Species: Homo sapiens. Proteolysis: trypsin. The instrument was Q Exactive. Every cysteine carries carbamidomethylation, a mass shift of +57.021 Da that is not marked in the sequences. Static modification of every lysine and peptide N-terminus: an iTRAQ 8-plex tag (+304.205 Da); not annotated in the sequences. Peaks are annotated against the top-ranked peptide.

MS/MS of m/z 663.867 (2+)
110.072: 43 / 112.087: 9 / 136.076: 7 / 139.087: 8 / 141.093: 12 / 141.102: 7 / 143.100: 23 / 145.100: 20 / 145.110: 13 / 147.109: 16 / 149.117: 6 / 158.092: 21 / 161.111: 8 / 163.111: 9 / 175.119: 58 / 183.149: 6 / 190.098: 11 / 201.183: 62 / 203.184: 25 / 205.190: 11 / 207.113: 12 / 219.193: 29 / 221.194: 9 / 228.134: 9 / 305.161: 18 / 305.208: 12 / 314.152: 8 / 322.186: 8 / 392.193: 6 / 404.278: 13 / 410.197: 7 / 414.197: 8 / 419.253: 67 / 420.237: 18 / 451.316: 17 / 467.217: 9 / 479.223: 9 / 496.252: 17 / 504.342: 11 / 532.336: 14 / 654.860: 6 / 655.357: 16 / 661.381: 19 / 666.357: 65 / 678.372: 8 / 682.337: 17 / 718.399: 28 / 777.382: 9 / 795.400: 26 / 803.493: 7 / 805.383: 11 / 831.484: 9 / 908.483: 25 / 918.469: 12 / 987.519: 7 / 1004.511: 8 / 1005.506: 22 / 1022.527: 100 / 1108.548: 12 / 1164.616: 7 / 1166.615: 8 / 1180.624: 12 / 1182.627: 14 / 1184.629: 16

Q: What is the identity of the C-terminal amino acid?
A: The residue is arginine (R).

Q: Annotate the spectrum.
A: Imm-R-NH3 = 112.087, y1-NH3 = 158.092, y1 = 175.119, y2-NH3 = 305.161, y2 = 322.186, y3-NH3 = 392.193, b1 = 419.253, y4-NH3 = 479.223, y4 = 496.252, a2 = 504.342, b2 = 532.336, p-H2O²⁺ = 654.860, p-NH3²⁺ = 655.357, b3 = 661.381, y6 = 666.357, b4 = 718.399, y7-H2O = 777.382, y7 = 795.400, a5 = 803.493, b5 = 831.484, y8 = 908.483

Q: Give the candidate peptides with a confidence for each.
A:
  NLQ[Deamidated]GISSFR (confidence 99%)

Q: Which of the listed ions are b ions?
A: b1, b2, b3, b4 and b5.